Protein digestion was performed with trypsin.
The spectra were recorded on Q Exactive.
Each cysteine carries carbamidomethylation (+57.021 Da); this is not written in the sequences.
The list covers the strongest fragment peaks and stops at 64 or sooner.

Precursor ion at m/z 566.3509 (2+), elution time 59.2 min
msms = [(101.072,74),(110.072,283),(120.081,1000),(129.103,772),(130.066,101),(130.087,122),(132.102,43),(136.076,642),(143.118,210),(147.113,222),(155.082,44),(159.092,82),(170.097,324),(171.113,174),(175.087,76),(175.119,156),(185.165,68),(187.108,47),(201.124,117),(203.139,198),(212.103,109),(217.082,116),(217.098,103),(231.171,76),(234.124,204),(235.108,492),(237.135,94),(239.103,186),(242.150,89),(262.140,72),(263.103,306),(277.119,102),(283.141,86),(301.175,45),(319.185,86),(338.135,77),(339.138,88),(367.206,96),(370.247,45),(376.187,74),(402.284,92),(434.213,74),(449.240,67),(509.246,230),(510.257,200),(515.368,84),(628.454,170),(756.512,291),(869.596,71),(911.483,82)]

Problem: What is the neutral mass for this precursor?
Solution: The value is 1130.687 Da, the product of (m/z − 1.00728) and 2.

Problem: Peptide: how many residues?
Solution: Number of residues: 9.

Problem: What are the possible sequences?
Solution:
1) DFIQLLVRK, probability 99%

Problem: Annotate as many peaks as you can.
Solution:
imm. Q: 101.072
imm. F: 120.081
y(1)-H2O+: 129.103
y(1)-NH3+: 130.087
y(1)+: 147.113
a(2)+: 235.108
b(2)+: 263.103
y(6)-NH3++: 370.247
b(3)+: 376.187
y(3)+: 402.284
y(4)+: 515.368
y(5)+: 628.454
y(6)+: 756.512
y(7)+: 869.596

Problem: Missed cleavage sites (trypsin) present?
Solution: The enzyme failed to cut after R8, giving a count of 1.

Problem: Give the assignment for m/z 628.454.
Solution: The ion at m/z 628.454 is y(5)+, corresponding to the last 5 residues (LLVRK), charge 1+.

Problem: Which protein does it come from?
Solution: 10-formyltetrahydrofolate dehydrogenase (ALDH1L1, H9H007), residues 398 to 406.

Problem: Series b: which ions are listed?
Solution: b2 and b3.